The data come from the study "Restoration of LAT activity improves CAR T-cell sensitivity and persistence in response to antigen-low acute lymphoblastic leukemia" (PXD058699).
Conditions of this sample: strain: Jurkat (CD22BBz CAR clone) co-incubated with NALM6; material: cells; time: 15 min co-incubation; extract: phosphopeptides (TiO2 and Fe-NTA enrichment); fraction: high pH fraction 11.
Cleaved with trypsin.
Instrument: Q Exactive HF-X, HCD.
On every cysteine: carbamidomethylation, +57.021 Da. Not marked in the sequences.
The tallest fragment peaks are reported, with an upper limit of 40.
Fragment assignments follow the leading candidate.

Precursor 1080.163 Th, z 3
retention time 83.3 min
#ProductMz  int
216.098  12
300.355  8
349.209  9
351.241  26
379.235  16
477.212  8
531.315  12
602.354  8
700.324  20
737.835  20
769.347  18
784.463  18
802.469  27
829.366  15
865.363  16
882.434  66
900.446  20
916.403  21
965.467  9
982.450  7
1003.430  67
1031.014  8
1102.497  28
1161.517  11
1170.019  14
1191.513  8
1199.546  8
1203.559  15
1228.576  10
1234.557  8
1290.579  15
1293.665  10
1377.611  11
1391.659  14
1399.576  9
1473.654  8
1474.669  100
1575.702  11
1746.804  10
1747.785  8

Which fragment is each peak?
m/z 829.366: y7
m/z 916.403: y8
m/z 1003.430: y9
m/z 1102.497: y10
m/z 1203.559: y11
m/z 1290.579: y12
m/z 1377.611: y13
m/z 1474.669: y14
m/z 737.835: y14^2
m/z 1575.702: y15
m/z 1170.019: y23^2
m/z 349.209: b2
m/z 700.324: b5
m/z 900.446: b7
m/z 1228.576: b11
m/z 1391.659: b12
m/z 1161.517: y23-NH3^2
m/z 531.315: b4-H3PO4
m/z 602.354: b5-H3PO4
m/z 769.347: b6-H2O
m/z 802.469: b7-H3PO4
m/z 882.434: b7-H2O
m/z 1293.665: b12-H3PO4
m/z 1746.804: b16-H2O
m/z 1747.785: b16-NH3
m/z 216.098: internal TN

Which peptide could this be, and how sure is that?
1) R[Label:13C(6)]WS[Phospho]LASLPSSGYGTNTPSSTVSSSCSSQEK[Label:2H(4)] 0.99